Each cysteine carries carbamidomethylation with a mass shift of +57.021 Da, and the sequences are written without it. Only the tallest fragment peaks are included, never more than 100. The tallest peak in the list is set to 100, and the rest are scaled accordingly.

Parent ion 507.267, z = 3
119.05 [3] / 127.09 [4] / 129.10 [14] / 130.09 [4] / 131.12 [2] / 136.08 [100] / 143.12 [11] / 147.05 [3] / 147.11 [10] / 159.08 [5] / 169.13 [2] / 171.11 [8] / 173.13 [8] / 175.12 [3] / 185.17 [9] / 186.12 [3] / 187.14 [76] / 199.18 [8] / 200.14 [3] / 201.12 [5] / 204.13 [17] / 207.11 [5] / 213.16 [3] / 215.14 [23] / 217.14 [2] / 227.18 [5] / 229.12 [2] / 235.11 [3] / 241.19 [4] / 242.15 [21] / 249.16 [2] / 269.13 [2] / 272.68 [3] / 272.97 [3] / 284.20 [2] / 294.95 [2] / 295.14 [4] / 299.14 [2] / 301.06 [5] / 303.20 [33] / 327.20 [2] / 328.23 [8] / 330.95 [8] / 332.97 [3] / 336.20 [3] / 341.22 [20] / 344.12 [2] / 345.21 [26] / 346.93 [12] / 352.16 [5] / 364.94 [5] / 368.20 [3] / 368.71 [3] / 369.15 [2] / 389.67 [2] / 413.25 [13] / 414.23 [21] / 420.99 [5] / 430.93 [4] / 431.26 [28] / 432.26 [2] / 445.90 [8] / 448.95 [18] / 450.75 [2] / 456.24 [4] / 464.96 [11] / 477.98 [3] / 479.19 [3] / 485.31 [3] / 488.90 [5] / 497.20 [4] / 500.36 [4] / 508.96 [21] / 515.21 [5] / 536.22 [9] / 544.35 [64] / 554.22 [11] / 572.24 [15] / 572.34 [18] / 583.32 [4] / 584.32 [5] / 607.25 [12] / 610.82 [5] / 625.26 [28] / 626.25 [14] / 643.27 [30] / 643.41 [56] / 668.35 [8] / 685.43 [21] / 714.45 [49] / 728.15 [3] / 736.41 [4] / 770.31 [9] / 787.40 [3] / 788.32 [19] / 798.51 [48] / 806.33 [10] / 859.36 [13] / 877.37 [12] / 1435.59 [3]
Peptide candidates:
1. GPGGTSDAYAVIQVGK | 99%
Molecular formula: C66H106N18O23
Matched intensity: 56%
Backbone bonds with an ion: 10 of 15
Protein match: Rab11 family-interacting protein 1 (RAB11FIP1, Q6WKZ4)
Residues whose order the peaks leave open: G1-G4, T5-D7
Annotated peaks:
127.09 a2
129.10 y1-H2O
130.09 y1-NH3
136.08 immonium Y
143.12 internal-AV-CO
147.11 y1
159.08 internal-GT
171.11 internal-AV
185.17 internal-VI-CO
186.12 y2-H2O
204.13 y2
207.11 internal-AY-CO
213.16 internal-VI
235.11 internal-AY
242.15 internal-IQ
269.13 b4
272.68 y5++
303.20 y3
341.22 internal-VIQ
352.16 b5-H2O
413.25 y4-H2O
414.23 y4-NH3
431.26 y4
515.21 internal-PGGTSD
544.35 y5
554.22 b7-H2O
572.24 b7
625.26 b8-H2O
643.27 b8
643.41 y6
714.45 y7
788.32 b9-H2O
806.33 b9
859.36 b10-H2O
877.37 b10

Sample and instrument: Taxonomy: Homo sapiens. Cleaved with trypsin. Ion dissociation was performed by HCD.